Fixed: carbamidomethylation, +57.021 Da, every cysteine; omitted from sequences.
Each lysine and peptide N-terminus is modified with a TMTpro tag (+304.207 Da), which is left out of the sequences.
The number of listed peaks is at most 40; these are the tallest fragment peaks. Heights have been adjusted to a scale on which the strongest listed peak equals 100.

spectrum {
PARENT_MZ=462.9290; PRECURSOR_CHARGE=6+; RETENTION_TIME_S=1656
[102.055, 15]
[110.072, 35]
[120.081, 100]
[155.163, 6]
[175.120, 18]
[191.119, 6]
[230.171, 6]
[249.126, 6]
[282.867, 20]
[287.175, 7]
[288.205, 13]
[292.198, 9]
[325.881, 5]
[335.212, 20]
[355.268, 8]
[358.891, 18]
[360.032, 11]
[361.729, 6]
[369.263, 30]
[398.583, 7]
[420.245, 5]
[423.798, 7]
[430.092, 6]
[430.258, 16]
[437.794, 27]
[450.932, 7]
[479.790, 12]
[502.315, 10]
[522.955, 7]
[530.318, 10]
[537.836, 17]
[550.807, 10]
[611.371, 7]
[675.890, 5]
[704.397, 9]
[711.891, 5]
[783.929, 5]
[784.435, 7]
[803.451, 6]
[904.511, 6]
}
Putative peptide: KHEAFETDFTVHKDR
Match probability: 0.99
Modifications: only the fixed ones
Theoretical neutral mass: 2771.5176 Da
Error: +4.6 ppm
Backbone bonds with an ion: 12 of 14
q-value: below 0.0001
Species: Mus musculus
Neutral mass: 2771.530 Da
Order not fixed by the main ion series: T7-D8, K13-D14
Peak identities:
102.055	imm. E
110.072	imm. H
120.081	imm. F
175.120	y1
249.126	internal FT
287.175	y4+++
292.198	b2+++
335.212	b3+++
358.891	b4+++
361.729	y3++
369.263	b1++
430.258	y4++
437.794	b2++
450.932	b6+++
479.790	y5++
502.315	b3++
522.955	b8+++
530.318	y6++
537.836	b4++
611.371	b5++
675.890	b6++
711.891	y9++
783.929	b8++
784.435	b8++ iso1

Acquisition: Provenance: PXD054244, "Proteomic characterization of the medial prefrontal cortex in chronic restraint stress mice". Species of origin: Mus musculus. The sample: material: medial prefrontal cortex. The proteins were cleaved with trypsin. Mass spectrometer: Orbitrap Fusion Lumos.